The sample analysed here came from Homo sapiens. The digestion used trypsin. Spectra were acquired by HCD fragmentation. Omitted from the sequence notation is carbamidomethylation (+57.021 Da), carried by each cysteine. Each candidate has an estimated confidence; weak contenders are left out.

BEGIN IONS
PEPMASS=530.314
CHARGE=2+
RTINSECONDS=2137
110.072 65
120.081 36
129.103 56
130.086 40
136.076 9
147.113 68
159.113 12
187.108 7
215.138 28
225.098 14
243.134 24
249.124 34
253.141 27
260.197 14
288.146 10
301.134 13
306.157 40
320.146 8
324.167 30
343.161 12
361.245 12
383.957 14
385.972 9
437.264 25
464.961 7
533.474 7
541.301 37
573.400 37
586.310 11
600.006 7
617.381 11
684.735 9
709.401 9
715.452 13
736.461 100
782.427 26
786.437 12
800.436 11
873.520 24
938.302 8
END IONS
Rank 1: VSHYVLTIK
ID confidence: 0.99
Modified residues: none
Formula: C50H82N12O13
Matched intensity: 66%
Precursor neutral mass: 1058.613 Da
Order taken from the database: V1-S2, V5-L6
Fragment assignments:
- 147.11: y1+ +K
- 260.20: y2+ +I
- 361.25: y3+ +T
- 573.40: y5+ +VL
- 736.46: y6+ +Y
- 873.52: y7+ +H
- 437.26: y7++
- 187.11: b2+ +VS
- 324.17: b3+ +H
- 800.44: b7+
- 129.10: y1-H2O+
- 130.09: y1-NH3+
- 306.16: b3-H2O+
- 782.43: b7-H2O+
- 159.11: a2+
- 215.14: int LT
- 225.10: int SH
- 110.07: imm(H)
- 136.08: imm(Y)